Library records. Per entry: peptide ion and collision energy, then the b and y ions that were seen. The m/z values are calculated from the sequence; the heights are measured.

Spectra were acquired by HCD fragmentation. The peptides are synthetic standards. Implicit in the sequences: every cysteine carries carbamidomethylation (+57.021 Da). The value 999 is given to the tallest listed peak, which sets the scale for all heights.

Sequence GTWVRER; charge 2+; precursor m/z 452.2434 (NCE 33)
159.076  415 b2
175.119  999 y1
280.169  78 y4++
304.162  221 y2
345.156  91 b3
373.209  285 y5++
423.733  143 y6++
460.263  78 y3
559.331  104 y4
600.325  156 b5
729.368  454 b6
745.410  182 y5

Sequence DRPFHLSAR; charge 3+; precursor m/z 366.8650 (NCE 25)
175.119  143 y1
223.640  55 y4++
246.156  55 y2
272.135  55 b2
292.169  154 y5++
327.161  527 b5++
333.188  845 y3
365.703  11 y6++
369.188  22 b3
383.703  55 b6++
414.230  88 y7++
427.219  22 b7++
446.272  999 y4
516.257  538 b4
583.331  66 y5
653.315  274 b5

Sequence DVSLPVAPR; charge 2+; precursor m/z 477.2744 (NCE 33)
175.119  20 y1
215.103  190 b2
270.169  160 y5++
272.172  30 y2
302.135  160 b3
343.209  60 y3
442.277  50 y4
539.330  999 y5
652.414  60 y6
739.446  400 y7

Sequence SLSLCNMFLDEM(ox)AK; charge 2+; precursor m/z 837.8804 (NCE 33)
147.113  130 y1
201.123  999 b2
218.150  220 y2
288.155  739 b3
365.185  270 y3
401.239  50 b4
494.228  350 y4
609.255  619 y5
637.764  90 y10++
694.306  20 y11++
722.339  579 y6
869.407  819 y7
953.422  20 b8
1000.448  350 y8
1114.491  450 y9
1274.521  500 y10
1387.605  120 y11
1457.611  20 b12
1474.637  140 y12

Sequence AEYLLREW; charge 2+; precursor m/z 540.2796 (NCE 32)
201.087  410 b2
205.097  30 y1
334.140  10 y2
358.708  20 y5++
364.150  160 b3
440.240  20 y6++
477.234  20 b4
490.241  200 y3
603.325  739 y4
716.409  609 y5
746.420  50 b6
875.462  40 b7
879.472  999 y6
1008.515  40 y7